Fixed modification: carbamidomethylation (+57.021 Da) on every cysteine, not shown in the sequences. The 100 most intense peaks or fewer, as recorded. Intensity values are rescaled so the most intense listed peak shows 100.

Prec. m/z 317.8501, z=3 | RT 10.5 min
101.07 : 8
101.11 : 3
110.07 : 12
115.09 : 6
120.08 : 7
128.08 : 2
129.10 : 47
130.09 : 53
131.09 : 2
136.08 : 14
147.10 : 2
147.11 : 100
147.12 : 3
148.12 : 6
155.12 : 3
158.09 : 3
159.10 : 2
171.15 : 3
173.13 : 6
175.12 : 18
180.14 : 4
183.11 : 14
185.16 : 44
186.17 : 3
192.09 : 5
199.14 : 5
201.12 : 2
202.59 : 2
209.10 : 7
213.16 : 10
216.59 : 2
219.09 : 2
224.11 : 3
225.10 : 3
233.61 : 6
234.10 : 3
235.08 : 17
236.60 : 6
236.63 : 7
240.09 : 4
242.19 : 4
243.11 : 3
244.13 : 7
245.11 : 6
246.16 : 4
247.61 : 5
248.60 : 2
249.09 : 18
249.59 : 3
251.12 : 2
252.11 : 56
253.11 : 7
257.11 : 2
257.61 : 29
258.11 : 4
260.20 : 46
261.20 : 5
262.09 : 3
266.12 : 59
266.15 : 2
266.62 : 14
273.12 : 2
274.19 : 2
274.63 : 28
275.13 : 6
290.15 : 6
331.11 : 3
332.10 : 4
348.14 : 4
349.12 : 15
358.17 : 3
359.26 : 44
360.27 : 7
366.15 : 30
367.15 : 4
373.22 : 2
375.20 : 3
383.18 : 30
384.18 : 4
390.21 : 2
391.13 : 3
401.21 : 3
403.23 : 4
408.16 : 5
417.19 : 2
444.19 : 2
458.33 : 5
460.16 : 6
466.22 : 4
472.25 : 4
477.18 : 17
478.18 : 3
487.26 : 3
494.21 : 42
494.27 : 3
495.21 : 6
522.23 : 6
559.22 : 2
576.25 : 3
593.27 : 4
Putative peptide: NHNQVVIK
Estimated probability: 0.99
PTMs: none
Monoisotopic mass: 950.5298 Da
Precursor mass error: -1.4 ppm
Share of listed intensity explained: 60%
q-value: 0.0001
Observed mass: 950.528 Da
Order not fixed by the main ion series: N1-H2
Ions assigned: 101.07 imm Q, 101.11 imm K, 110.07 imm H, 129.10 y(1)-H2O, 130.09 y(1)-NH3, 131.09 y(1)-NH3 13C, 147.11 y(1), 148.12 y(1) 13C, 171.15 VV-CO internal, 180.14 y(3)²⁺, 185.16 VI-CO internal, 186.17 VI-CO internal 13C, 199.14 VV internal, 213.16 VI internal, 224.11 a(2), 234.10 b(2)-H2O, 235.08 b(2)-NH3, 242.19 y(2)-H2O, 243.11 NQ internal, 247.61 b(4)²⁺, 252.11 b(2), 253.11 b(2) 13C, 260.20 y(2), 261.20 y(2) 13C, 348.14 b(3)-H2O, 349.12 b(3)-NH3, 359.26 y(3), 360.27 y(3) 13C, 366.15 b(3), 367.15 b(3) 13C, 458.33 y(4), 466.22 a(4), 477.18 b(4)-NH3, 478.18 b(4)-NH3 13C, 494.21 b(4), 495.21 b(4) 13C, 576.25 b(5)-NH3, 593.27 b(5)

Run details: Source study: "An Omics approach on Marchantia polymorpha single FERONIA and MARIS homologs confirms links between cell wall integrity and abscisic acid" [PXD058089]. The sample derives from Marchantia polymorpha. Conditions of this sample: run type: fraction series; material: thallus with rhizoids; pooled conditions: Tak-1, Tak-2, Mpfer-1, Mpmri-1; extract: strong cation exchange fractionation; fraction: SCX fraction 8. Digestion enzyme: trypsin. Peptides were fragmented with HCD and the spectra were recorded on Q Exactive Plus.